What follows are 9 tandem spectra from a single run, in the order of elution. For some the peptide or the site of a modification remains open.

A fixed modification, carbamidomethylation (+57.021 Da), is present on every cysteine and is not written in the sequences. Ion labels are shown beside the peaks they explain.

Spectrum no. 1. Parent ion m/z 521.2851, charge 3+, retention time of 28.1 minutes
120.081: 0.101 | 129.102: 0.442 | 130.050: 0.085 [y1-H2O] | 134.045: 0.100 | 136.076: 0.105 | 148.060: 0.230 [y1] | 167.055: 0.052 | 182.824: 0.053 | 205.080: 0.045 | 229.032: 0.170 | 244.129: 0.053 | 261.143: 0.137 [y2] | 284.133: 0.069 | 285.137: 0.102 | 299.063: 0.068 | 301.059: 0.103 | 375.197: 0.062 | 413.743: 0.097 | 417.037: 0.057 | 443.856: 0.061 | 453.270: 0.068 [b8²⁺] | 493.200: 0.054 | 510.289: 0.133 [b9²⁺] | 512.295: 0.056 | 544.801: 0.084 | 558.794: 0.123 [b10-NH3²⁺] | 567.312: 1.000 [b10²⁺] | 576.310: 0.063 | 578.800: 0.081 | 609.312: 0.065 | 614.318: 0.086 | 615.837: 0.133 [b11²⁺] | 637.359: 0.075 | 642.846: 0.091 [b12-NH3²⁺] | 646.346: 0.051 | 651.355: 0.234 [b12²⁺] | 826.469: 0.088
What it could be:
- KAIRGHLENNPALE - very likely
Intensity explained: 48%

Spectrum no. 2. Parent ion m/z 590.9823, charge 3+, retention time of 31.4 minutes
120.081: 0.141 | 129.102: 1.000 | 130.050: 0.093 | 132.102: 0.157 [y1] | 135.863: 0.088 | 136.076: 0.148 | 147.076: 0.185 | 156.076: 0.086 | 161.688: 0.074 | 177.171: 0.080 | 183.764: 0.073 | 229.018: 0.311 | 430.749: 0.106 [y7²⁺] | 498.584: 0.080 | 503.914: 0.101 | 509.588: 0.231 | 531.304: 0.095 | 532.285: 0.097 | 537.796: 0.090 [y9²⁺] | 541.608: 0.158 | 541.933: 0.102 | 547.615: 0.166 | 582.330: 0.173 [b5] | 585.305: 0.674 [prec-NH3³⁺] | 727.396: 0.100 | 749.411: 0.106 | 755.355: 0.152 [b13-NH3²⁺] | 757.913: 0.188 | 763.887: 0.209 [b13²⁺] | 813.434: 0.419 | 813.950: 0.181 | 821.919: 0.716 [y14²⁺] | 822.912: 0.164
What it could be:
- KAERPDVDEKRSDLL - very likely
Intensity explained: 34%

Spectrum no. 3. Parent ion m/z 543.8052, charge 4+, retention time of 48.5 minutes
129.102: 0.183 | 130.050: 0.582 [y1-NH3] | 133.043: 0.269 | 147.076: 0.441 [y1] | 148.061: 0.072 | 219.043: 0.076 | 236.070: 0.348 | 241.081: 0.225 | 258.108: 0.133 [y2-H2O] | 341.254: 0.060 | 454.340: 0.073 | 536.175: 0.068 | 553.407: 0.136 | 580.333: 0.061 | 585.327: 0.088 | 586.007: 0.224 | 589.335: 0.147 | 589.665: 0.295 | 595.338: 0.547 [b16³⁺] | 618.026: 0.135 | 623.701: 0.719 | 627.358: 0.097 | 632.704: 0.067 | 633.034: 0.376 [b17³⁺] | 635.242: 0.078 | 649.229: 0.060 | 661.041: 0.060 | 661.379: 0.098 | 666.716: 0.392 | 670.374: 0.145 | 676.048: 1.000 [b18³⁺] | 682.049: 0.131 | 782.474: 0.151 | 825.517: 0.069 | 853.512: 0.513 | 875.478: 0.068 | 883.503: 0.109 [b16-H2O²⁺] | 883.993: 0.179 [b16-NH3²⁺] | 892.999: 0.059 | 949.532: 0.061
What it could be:
- KNVVGARRSSWRVISSIEQ - toss-up
Probably co-isolated: KLVIVGDGACG/2 at m/z 544.79, with y2 = 236.070 | b3 = 341.254 | b4 = 454.340 | y6 = 536.175 | b5 = 553.407 | y7 = 635.242 | b8 = 782.474 | b9 = 853.512

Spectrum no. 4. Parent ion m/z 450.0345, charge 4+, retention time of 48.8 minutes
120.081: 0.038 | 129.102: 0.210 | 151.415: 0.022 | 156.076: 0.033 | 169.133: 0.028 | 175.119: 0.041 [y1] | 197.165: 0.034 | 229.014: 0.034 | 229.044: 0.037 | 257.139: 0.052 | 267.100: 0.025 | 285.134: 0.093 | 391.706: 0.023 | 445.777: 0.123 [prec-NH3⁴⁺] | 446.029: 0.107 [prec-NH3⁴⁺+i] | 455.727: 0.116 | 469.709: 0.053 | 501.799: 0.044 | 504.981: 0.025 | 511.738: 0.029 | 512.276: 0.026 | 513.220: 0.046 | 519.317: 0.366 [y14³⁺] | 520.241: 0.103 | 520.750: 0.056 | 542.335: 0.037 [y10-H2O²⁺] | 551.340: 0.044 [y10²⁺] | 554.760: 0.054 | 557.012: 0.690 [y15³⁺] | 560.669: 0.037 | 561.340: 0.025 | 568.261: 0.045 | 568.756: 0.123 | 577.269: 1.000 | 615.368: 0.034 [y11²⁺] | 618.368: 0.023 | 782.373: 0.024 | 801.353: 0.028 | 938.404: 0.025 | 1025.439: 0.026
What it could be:
- KLGLRQVTGVTRVTIR - very likely
Intensity explained: 36%

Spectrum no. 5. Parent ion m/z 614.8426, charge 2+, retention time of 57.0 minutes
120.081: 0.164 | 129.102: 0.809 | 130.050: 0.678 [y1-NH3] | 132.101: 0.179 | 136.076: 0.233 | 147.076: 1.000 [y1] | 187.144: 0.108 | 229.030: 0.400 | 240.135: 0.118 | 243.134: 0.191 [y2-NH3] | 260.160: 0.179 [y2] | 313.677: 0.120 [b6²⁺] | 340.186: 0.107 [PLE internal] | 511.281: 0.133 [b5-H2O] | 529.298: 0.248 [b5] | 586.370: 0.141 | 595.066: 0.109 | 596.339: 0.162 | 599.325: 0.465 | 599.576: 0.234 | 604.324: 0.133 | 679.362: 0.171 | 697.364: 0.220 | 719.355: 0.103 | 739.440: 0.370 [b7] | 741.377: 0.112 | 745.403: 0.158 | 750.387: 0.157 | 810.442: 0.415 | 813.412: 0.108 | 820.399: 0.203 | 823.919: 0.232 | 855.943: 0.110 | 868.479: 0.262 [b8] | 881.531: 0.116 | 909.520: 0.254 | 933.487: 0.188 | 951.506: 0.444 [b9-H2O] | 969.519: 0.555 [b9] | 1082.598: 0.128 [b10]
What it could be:
- KIEGTPLETIQ - near certain
Intensity explained: 43%

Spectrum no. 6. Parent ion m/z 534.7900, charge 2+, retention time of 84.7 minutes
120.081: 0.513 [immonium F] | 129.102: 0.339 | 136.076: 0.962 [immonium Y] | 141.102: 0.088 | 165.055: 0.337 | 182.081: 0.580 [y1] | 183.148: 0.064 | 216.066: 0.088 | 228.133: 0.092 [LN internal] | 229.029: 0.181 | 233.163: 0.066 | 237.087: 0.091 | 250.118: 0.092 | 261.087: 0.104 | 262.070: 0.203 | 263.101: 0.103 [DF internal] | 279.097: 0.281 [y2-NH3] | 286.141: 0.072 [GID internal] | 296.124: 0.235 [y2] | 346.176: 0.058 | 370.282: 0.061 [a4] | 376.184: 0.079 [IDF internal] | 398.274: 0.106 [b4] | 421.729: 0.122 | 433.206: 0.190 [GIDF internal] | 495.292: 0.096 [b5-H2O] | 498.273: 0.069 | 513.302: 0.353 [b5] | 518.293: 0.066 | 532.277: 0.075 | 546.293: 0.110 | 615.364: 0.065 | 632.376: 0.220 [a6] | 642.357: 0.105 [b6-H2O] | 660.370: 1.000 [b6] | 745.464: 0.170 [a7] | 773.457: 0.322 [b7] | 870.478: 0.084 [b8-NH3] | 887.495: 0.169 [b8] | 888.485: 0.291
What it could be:
- KVGIDFLNY - near certain
Intensity explained: 70%

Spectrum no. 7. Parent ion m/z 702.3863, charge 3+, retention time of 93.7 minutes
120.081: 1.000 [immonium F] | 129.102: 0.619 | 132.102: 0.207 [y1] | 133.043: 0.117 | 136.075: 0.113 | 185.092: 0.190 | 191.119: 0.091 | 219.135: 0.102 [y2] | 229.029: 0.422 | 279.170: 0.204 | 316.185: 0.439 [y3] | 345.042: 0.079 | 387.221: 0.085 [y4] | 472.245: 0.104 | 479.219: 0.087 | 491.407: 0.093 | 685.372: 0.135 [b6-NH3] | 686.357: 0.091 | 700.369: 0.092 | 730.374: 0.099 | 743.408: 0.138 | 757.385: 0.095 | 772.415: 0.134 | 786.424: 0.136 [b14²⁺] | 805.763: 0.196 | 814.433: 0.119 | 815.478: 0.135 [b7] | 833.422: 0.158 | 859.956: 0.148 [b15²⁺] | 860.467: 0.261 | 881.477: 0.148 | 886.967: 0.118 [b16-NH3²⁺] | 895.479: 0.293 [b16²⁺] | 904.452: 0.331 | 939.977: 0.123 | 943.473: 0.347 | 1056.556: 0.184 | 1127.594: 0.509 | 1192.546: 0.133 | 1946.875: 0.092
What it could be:
- KFAQLNLAAEDTRLFAPSI - very likely
Intensity explained: 34%

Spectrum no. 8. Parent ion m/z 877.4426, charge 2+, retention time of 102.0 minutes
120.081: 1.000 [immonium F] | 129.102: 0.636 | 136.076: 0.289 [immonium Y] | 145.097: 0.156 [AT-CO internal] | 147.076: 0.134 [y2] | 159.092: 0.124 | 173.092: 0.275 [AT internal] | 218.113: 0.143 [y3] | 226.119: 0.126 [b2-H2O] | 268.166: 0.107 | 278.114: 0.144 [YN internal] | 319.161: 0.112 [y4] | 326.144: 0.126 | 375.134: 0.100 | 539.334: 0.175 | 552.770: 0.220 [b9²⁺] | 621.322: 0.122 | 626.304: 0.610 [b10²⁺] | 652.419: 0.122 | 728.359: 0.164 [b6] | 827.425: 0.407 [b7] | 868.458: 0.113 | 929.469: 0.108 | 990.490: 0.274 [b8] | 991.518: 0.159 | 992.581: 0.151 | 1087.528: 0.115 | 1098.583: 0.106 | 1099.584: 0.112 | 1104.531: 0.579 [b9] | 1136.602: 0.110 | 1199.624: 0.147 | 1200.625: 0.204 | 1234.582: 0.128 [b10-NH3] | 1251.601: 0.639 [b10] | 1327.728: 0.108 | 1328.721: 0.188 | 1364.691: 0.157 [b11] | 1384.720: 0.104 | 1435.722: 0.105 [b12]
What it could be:
- KDINQEVYNFLATAGA - near certain
Intensity explained: 64%

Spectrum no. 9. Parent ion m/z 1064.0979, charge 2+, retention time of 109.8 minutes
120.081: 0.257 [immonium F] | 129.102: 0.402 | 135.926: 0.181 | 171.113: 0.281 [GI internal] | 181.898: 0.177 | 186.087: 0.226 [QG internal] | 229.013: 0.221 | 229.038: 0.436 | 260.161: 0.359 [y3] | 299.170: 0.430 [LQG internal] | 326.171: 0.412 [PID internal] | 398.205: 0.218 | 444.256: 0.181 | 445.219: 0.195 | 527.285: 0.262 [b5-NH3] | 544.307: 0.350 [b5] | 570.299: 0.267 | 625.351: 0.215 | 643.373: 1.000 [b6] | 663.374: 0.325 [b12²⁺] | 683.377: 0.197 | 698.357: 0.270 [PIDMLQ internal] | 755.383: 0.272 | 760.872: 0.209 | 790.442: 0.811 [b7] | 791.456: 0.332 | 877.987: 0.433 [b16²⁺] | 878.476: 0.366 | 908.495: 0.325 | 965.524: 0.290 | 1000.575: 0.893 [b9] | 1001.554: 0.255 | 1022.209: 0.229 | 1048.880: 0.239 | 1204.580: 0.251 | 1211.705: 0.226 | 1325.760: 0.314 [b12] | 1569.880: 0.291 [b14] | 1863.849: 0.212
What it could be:
- KNSTIVFPLPIDMLQGIIGA - very likely
Intensity explained: 54%

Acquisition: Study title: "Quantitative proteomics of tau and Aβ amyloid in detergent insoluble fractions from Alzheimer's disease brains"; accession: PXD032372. Species sampled: Homo sapiens. Sample details: material: frontal cortex; clinical group: Alzheimer's disease. Digestion of the proteins employed Lys-N. Peptides were fragmented with HCD and the spectra were recorded on Orbitrap Eclipse.